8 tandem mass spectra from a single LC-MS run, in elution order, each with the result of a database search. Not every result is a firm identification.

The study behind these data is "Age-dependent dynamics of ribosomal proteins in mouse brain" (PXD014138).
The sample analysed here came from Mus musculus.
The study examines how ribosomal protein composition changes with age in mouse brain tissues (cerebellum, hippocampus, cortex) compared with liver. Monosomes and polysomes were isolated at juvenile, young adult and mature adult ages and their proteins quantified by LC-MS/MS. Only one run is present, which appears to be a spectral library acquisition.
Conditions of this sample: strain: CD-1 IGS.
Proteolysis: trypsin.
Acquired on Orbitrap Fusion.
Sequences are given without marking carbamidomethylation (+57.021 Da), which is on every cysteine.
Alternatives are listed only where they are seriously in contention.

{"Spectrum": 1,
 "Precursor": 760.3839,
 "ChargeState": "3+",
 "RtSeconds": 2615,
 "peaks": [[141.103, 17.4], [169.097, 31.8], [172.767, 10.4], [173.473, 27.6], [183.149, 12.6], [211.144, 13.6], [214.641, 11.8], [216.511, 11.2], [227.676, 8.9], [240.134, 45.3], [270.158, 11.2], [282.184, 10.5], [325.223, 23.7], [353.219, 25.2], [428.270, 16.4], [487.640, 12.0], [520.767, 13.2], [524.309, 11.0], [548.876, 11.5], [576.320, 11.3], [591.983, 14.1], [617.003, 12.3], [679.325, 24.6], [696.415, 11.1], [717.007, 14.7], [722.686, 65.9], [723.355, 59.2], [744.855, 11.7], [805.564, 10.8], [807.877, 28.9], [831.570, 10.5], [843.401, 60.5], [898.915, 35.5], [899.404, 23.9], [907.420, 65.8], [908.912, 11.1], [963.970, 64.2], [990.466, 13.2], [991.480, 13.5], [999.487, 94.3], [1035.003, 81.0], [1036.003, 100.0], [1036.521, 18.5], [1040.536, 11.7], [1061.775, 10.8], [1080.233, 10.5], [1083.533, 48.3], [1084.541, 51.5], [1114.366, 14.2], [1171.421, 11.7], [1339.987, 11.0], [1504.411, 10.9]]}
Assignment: IPAALQAQESTEGPGTGQDRPR [0.90]
Mods: none | Elemental formula: C94H155N31O35 | Intensity explained: 60% | Termini: one end was not made by the enzyme
Interpreted peaks: {"internal-PA-CO": 141.103, "internal-PA": 169.097, "a2": 183.149, "b2": 211.144, "y3++": 214.641, "internal-PAA": 240.134, "b3": 282.184, "a4": 325.223, "b4": 353.219, "y3": 428.270, "y10++": 520.767, "y13++": 679.325, "y21+++": 722.686, "y15++": 807.877, "y16++": 843.401, "y17-NH3++": 898.915, "y17++": 907.420, "y18++": 963.970, "y19-H2O++": 990.466, "y19++": 999.487, "y20++": 1035.003, "y10": 1040.536, "y21++": 1083.533}

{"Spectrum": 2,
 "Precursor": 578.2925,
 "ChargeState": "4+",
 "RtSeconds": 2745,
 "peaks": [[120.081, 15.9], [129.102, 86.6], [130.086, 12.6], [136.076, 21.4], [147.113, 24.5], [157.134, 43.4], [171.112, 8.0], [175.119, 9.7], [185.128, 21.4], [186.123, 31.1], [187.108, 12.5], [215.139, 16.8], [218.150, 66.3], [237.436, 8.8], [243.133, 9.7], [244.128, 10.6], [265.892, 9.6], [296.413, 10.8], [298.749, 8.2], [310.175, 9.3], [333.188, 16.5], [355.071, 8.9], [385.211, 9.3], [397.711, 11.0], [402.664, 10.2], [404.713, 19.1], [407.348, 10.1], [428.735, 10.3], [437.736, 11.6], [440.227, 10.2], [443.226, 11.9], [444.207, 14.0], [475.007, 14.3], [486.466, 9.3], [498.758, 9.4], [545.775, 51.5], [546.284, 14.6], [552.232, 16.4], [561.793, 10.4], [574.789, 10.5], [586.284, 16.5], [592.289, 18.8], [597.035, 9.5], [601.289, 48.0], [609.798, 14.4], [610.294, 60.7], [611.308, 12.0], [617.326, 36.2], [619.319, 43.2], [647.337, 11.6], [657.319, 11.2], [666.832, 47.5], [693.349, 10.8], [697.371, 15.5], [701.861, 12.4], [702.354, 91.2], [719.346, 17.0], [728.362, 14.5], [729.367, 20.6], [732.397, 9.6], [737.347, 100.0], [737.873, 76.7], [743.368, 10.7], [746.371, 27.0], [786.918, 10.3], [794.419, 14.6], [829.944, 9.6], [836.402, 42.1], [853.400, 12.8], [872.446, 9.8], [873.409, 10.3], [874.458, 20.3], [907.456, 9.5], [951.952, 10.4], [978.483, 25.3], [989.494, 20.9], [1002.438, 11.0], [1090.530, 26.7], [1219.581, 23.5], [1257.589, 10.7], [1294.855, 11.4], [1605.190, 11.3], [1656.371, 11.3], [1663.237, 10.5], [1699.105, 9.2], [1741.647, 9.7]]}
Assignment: GKFTTSDVAAIETDKEGVQN(deam)AK [0.95]
Mods: deamidation on N20 | Elemental formula: C98H160N26O38 | Intensity explained: 68%
Interpreted peaks: {"immonium F": 120.081, "y1-H2O": 129.102, "y1-NH3": 130.086, "y1": 147.113, "internal-AI-CO": 157.134, "internal-VA": 171.112, "internal-AI": 185.128, "b2": 186.123, "internal-IE-CO": 215.139, "y2": 218.150, "internal-IE": 243.133, "internal-DK": 244.128, "b3": 333.188, "internal-AAIE": 385.211, "y8-H2O++": 428.735, "y8++": 437.736, "y4-H2O": 443.226, "y4-NH3": 444.207, "y10++": 545.775, "b11++": 546.284, "y11-H2O++": 601.289, "y11++": 610.294, "y6": 617.326, "y12++": 666.832, "y13-H2O++": 693.349, "y13++": 702.354, "b7-H2O": 719.346, "y7-H2O": 728.362, "y14-NH3++": 729.367, "b7": 737.347, "y14++": 737.873, "y7": 746.371, "b8": 836.402, "y8": 874.458, "b9": 907.456, "b10": 978.483, "y9": 989.494, "y10": 1090.530, "y11": 1219.581}

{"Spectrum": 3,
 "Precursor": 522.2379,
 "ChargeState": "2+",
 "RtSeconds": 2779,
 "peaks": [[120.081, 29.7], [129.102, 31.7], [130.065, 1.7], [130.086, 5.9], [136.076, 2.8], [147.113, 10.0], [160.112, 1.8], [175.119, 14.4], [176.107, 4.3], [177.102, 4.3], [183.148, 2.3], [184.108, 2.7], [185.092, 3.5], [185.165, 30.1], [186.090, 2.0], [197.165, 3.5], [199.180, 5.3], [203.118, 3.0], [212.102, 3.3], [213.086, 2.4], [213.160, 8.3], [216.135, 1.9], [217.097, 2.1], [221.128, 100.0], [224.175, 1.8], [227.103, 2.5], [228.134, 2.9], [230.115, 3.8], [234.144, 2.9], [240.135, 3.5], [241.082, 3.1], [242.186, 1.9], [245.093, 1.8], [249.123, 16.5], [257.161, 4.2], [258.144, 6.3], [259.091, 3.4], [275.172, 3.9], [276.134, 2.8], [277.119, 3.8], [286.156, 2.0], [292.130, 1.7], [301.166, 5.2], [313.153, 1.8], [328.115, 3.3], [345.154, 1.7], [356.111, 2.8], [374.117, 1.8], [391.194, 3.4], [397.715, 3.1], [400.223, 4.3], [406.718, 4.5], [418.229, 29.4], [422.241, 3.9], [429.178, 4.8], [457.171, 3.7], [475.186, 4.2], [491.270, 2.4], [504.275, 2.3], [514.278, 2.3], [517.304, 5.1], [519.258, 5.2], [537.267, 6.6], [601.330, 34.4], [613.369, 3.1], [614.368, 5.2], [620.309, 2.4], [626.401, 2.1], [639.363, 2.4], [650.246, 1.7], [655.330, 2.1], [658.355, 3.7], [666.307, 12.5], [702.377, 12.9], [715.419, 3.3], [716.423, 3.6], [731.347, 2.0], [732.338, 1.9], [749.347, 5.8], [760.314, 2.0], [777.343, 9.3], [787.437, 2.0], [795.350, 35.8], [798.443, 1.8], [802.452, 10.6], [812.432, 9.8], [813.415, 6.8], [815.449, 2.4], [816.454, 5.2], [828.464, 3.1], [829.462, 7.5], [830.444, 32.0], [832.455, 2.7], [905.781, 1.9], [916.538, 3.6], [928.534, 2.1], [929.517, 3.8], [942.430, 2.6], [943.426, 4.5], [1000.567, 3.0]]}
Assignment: TFEES(fo)FQK [0.90]
Mods: formylation on S5 | Elemental formula: C47H66N10O17 | Intensity explained: 41%
Interpreted peaks: {"immonium F": 120.081, "y1-H2O": 129.102, "y1-NH3": 130.086, "y1": 147.113, "a2": 221.128, "b2": 249.123, "y2-H2O": 257.161, "y2-NH3": 258.144, "y2": 275.172, "internal-EES(fo)-H2O": 356.111, "internal-EES(fo)": 374.117, "y3": 422.241, "y4-H2O": 519.258, "y4": 537.267, "y5": 666.307, "y6-H2O": 777.343, "y6": 795.350, "y7": 942.430}

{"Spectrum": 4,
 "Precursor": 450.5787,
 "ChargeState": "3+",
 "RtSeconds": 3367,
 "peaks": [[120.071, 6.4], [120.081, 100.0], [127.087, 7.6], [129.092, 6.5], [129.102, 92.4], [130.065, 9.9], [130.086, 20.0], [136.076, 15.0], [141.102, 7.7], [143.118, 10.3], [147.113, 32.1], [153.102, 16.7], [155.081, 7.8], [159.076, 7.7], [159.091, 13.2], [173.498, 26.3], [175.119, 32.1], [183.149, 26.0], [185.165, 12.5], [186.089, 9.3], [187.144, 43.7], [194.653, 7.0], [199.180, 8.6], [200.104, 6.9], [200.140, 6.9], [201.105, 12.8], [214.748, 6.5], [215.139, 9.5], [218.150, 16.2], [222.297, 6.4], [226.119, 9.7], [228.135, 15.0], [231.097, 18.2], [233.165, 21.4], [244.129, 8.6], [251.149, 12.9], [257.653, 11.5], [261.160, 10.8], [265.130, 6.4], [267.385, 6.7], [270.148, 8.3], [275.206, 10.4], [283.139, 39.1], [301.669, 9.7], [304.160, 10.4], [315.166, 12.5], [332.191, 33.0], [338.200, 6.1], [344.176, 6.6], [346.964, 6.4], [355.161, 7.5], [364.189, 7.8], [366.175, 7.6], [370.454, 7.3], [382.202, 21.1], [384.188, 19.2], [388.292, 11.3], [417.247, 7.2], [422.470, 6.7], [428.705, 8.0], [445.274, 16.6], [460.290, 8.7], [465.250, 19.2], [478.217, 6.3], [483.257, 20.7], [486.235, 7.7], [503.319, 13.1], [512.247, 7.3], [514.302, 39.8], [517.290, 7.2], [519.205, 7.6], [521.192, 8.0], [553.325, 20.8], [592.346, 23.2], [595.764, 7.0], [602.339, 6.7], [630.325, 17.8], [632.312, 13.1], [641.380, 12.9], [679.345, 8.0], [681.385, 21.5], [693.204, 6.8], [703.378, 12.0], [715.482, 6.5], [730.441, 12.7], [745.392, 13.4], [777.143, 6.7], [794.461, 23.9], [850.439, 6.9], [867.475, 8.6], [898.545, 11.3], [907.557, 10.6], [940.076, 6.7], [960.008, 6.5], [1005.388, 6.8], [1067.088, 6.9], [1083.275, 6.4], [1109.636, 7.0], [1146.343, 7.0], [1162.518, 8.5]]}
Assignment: TD(-h2o)GKVFQFLNAK [0.70]; or T(-h2o)DGKVFQFLNAK [0.20]
Positional isomers that this scan does not fully resolve.
Interpreted peaks (top candidate): {"immonium F": 120.081, "y1-H2O": 129.102, "y1-NH3": 130.086, "y1": 147.113, "y2-H2O": 200.140, "y2": 218.150, "internal-D(-h2o)GK": 283.139, "y3-NH3": 315.166, "y3": 332.191, "b4-H2O": 366.175, "b4": 384.188, "y4": 445.274, "b5-H2O": 465.250, "b5": 483.257, "y5": 592.346, "b6": 630.325, "y6-NH3": 703.378, "y7-NH3": 850.439, "y7": 867.475}

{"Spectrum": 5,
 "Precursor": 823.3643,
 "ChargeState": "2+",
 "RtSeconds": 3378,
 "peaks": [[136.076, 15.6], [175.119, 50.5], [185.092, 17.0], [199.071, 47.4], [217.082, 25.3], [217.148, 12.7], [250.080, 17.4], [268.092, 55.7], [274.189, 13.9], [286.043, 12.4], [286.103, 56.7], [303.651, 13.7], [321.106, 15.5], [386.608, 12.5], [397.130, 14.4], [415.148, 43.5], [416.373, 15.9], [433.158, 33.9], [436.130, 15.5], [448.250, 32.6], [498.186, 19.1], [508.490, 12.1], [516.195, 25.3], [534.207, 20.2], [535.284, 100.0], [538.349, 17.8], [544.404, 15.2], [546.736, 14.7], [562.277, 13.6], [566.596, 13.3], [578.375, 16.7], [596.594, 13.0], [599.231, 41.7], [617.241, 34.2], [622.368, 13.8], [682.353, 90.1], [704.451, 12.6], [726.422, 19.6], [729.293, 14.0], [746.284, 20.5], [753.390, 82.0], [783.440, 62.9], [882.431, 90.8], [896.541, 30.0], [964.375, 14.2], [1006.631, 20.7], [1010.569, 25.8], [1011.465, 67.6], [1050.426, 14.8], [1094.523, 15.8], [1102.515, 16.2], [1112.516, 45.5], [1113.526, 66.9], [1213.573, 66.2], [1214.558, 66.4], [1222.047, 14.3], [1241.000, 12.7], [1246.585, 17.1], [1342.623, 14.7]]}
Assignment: (fo)-STSETTEEAFSSSVR [0.85]
Mods: formylation on the N-terminus | Elemental formula: C66H104N18O31 | Intensity explained: 55%
Interpreted peaks: {"y1": 175.119, "b2-H2O": 199.071, "b2": 217.082, "y2": 274.189, "b3-H2O": 286.103, "b4-H2O": 415.148, "b4": 433.158, "y4": 448.250, "b5-H2O": 516.195, "b5": 534.207, "y5": 535.284, "b6-H2O": 617.241, "y6": 682.353, "b7-H2O": 746.284, "y7": 753.390, "y8": 882.431, "b9": 964.375, "y9": 1011.465, "y10-H2O": 1094.523, "y10": 1112.516, "y11": 1213.573, "y12": 1342.623}

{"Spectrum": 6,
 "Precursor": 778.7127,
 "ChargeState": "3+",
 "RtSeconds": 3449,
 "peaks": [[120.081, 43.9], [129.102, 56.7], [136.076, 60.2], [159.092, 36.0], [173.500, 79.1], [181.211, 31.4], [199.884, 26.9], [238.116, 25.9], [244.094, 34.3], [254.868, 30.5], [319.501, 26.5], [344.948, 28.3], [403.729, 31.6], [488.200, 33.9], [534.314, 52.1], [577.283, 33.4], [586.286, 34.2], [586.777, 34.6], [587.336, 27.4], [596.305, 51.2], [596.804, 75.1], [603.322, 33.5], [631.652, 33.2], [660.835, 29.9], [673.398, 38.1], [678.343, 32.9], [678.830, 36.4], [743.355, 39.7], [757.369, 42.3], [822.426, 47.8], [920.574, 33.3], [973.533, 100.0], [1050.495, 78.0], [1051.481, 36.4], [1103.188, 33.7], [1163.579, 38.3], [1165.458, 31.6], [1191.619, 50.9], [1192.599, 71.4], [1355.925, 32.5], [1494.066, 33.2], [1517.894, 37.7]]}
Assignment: (fo)-RLTGFHETSNINDFSAGVANR [0.20]; or RLT(fo)GFHETSNINDFSAGVANR [0.10]
Positional isomers that this scan does not fully resolve.
Interpreted peaks (top candidate): {"immonium F": 120.081, "b10-H2O++": 577.283, "b10++": 586.286, "y6": 587.336, "b5": 603.322, "b13++": 757.369, "y10": 1050.495, "y11": 1163.579}

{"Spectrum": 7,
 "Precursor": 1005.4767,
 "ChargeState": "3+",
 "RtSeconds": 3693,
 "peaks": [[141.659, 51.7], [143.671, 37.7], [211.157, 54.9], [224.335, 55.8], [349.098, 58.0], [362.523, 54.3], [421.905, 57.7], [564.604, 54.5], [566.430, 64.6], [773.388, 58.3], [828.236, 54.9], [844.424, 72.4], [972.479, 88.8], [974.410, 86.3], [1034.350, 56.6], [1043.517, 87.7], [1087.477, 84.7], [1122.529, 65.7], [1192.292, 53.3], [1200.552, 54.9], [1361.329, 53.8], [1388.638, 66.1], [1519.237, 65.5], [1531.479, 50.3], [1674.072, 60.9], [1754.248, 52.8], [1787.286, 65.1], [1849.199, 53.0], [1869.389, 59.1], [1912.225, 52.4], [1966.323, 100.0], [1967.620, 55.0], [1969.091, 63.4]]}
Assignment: not identified

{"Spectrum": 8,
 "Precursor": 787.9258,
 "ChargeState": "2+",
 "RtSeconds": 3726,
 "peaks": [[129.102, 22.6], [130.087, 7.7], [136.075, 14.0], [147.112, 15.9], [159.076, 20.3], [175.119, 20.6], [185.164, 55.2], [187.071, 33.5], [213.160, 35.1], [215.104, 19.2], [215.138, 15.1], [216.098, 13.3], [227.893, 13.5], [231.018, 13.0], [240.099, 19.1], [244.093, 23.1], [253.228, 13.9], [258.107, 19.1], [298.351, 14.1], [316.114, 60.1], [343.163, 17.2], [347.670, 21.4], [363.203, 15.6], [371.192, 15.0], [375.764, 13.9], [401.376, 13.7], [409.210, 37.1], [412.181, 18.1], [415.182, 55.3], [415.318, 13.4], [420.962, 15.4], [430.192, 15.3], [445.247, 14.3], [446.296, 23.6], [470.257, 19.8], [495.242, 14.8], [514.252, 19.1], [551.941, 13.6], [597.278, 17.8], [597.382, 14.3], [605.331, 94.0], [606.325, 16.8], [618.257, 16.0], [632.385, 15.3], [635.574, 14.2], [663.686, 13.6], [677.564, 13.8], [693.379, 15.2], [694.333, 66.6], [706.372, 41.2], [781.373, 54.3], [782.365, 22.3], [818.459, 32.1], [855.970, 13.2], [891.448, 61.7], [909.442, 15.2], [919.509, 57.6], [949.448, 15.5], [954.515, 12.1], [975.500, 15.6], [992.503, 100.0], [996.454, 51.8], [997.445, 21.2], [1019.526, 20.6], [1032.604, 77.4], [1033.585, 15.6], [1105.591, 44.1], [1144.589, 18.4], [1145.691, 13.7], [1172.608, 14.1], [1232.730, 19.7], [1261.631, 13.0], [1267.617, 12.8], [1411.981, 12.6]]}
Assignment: VLEQLTGQTPVFS(fo)K [0.85]
Mods: formylation on S13 | Elemental formula: C71H115N17O23 | Intensity explained: 29%
Interpreted peaks: {"y1-H2O": 129.102, "y1-NH3": 130.087, "y1": 147.112, "a2": 185.164, "b2": 213.160, "internal-LEQ": 371.192, "y3": 409.210, "b4": 470.257, "y5": 605.331, "y6": 706.372, "y8": 891.448, "y9": 992.503, "y10": 1105.591}